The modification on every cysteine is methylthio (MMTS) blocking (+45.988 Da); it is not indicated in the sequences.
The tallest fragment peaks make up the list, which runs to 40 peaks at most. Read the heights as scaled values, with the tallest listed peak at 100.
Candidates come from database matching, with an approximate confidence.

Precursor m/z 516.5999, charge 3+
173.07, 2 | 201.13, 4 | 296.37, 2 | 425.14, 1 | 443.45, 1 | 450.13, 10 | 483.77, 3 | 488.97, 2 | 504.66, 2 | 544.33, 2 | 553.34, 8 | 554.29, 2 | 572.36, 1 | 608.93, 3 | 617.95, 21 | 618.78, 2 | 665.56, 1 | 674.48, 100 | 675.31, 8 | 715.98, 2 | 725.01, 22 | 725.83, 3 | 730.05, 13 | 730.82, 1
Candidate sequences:
- VTLEEQEFHLFR | 0.99
Molecular formula: C71H106N18O21 | Mass error: -0.1 ppm | Share of listed intensity explained: 82% | Cleavages seen: 4 of 11 | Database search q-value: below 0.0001 | From protein: 10 kDa heat shock protein, mitochondrial (BEMITA_LOCUS8462, A0A9P0AEP9) | Residues: 109-120 | Species: Bemisia tabaci | Measured neutral mass: 1546.778 Da | Residues whose order the peaks leave open: E5-R12
Assignments:
a2: 173.07
b2: 201.13
b3-H2O: 296.37
y10+++: 450.13
y11+++: 483.77
y8++: 553.34
y9-H2O++: 608.93
y9++: 617.95
y10++: 674.48
y11-H2O++: 715.98
y11++: 725.01

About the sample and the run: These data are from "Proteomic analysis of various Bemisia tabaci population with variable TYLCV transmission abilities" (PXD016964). The analysed material came from Bemisia tabaci. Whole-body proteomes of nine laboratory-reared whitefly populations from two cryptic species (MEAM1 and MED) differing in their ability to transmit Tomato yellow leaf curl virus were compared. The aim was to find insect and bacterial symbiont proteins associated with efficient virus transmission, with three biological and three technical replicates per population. The proteins were cleaved with trypsin. MS used: LTQ Orbitrap Velos. The fragment scans are low resolution (about ±0.5 m/z).